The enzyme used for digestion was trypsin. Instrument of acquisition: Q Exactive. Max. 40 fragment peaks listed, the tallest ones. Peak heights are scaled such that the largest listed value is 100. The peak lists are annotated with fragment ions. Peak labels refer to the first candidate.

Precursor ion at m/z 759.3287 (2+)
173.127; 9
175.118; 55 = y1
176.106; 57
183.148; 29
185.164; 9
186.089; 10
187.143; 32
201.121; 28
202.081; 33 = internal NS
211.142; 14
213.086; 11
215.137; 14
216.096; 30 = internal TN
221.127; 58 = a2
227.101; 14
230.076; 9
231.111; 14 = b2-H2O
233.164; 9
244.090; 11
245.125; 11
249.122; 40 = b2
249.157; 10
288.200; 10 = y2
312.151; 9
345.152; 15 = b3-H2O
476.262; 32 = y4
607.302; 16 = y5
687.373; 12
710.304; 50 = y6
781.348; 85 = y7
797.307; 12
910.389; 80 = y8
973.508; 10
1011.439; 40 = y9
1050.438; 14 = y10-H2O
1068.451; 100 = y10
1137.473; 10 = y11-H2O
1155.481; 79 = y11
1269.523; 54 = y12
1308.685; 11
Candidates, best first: {"FTNSGTEACMGMLR": 0.99}
Formula: C61H100N18O21S3; Monoisotopic mass: 1516.6473 Da; Precursor error: -2.9 ppm; Bonds covered: 11 of 13; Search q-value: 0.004; Observed mass: 1516.643 Da